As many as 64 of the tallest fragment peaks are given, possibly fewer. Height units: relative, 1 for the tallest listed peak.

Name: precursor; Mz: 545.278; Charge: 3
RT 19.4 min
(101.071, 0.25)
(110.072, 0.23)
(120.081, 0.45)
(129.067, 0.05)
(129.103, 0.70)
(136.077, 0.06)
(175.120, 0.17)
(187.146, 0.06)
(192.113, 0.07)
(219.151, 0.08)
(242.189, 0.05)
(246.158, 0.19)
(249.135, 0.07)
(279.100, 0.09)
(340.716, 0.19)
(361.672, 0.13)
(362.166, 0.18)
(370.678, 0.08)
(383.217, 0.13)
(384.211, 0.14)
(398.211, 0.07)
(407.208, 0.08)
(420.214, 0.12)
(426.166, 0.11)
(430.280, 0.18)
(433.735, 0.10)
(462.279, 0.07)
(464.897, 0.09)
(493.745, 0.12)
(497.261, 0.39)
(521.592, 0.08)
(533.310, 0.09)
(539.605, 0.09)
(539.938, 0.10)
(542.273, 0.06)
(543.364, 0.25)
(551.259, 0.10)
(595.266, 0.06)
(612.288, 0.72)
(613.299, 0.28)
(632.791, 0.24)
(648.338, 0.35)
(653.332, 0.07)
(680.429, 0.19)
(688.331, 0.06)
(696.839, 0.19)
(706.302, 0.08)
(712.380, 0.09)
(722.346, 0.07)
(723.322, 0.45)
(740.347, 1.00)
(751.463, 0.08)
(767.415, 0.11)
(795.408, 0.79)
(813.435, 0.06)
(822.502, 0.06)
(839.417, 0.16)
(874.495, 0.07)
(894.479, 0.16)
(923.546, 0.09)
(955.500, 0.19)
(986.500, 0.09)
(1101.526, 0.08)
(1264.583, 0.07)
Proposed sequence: AGLKYDFVQDNHAR
How sure: 0.99
Modified residues: none
Elemental formula: C72H108N22O22
Matched intensity: 70%
Bonds covered: 12 of 13
Peaks accounted for: y6 (740.347), b7 (795.408), y5 (612.288), y6-NH3 (723.322), imm. F (120.081), y4 (497.261), b6 (648.338), a2 (101.071), y10 2+ (632.791), imm. H (110.072), y2 (246.158), y11 2+ (696.839), y6-NH3 2+ (362.166), y1 (175.120), b8 (894.479), y7 (839.417), y3 (383.217), y6-H2O 2+ (361.672), y8 2+ (493.745), y7 2+ (420.214), a7 (767.415), YDF internal (426.166), precursor-NH3 3+ isotope (539.938), y9 2+ (551.259), precursor-NH3 3+ (539.605), YD internal (279.100), b5 (533.310), y11 3+ (464.897), y6 2+ (370.678), y4 2+ (249.135), b7 2+ (398.211), y3 2+ (192.113), y6-H2O (722.346), y10 (1264.583), imm. Y (136.077), y5-NH3 (595.266), y11-NH3 2+ (688.331), b2 (129.067), LK internal (242.189)
Likely co-fragmented peptide: RQGAEAVTAAHLALAR (3+, m/z 545.65): y4 (430.280), b5 (542.273), y5 (543.364), y6 (680.429), b7 (712.380), y7 (751.463), y8 (822.502), y9 (923.546), b10 (955.500)

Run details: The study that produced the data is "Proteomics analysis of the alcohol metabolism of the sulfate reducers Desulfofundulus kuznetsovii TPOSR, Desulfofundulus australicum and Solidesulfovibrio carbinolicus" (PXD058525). Sample conditions: material: cells; genotype: wild type; treatment: electron donor: methanol; dose: 20 mM; medium: sulfate basal medium with cobalt and vitamin B12; time: mid-exponential phase. Enzyme: trypsin. The peptide ions were fragmented by HCD; the mass spectrometer was Orbitrap Exploris 480.